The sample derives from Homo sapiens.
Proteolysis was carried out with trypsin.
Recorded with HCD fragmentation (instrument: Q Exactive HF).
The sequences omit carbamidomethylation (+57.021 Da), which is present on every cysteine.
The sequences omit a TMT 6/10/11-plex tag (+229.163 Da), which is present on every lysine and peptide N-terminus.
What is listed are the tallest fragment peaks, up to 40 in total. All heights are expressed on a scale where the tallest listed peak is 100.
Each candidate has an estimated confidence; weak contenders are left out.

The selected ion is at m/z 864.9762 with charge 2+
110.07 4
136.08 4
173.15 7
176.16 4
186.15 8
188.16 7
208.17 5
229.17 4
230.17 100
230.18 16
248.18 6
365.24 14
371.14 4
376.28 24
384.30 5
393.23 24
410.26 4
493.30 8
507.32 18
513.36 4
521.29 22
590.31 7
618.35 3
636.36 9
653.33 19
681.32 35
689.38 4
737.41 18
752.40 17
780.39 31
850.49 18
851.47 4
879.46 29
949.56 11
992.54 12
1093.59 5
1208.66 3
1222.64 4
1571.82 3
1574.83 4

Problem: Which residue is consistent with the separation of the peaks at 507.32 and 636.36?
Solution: Spacing 129.04 -> glutamate (E), residue mass 129.04.

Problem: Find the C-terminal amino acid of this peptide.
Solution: Lysine [K].

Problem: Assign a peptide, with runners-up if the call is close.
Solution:
* YQCVVLTEMK: near certain

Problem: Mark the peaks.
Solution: {"immonium Y": 136.08, "tag ion": 230.17, "a(1)": 365.24, "y(1)": 376.28, "b(1)": 393.23, "a(2)": 493.30, "y(2)": 507.32, "b(2)": 521.29, "y(3)-H2O": 618.35, "y(3)": 636.36, "a(3)": 653.33, "b(3)": 681.32, "y(4)": 737.41, "a(4)": 752.40, "b(4)": 780.39, "y(5)": 850.49, "a(5)": 851.47, "b(5)": 879.46, "y(6)": 949.56, "b(6)": 992.54, "b(7)": 1093.59, "y(8)": 1208.66, "b(8)": 1222.64}

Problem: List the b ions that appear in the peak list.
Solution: b1, b2, b3, b4, b5, b6, b7 and b8.